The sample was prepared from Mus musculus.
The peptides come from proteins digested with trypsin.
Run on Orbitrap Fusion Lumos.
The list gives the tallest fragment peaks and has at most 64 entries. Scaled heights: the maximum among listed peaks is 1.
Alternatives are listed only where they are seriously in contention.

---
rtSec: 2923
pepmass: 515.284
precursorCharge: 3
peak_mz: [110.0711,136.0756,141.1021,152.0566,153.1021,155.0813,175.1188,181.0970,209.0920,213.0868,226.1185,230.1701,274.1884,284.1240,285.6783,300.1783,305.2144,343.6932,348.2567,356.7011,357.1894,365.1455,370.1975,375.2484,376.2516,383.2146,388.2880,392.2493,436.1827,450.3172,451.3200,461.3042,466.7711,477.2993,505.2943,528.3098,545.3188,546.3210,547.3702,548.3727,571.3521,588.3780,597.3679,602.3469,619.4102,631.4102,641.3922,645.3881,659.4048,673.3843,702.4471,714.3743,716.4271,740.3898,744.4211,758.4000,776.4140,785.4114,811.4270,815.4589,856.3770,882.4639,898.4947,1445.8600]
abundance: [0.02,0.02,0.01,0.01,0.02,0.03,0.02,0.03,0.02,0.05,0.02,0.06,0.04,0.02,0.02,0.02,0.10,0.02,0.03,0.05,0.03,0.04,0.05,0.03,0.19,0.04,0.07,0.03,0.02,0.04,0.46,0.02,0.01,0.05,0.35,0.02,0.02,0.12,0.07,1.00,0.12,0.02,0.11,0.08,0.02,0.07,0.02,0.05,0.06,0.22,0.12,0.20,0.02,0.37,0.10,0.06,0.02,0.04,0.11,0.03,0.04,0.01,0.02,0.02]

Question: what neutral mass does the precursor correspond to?
1542.830 Da, calculated as (m/z − 1.00728) × 3.

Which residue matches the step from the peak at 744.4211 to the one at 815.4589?
A gap of 71.0378 fits alanine (A), residue mass 71.0371.

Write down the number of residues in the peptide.
9 residues in total.

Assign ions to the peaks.
548.3727  y2
451.3200  y1
505.2943  b2
673.3843  b4
376.2516  b1
702.4471  y4-H3PO4
305.2144  tag ion
744.4211  b5
602.3469  b3
631.4102  y3-H3PO4
477.2993  a2
645.3881  a4
348.2567  a1
815.4589  b6
898.4947  b7-H3PO4
716.4271  a5

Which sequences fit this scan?
[TMTpro]-AEPAAAT[Phospho]PK[TMTpro] (firm, 99%)

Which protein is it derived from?
SAYSvFN domain-containing protein 1 (Saysd1, Q8K190), residues 35 to 43.

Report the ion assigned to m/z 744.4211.
m/z 744.4211 = b5; the first 5 residues (AEPAA), charge 1+.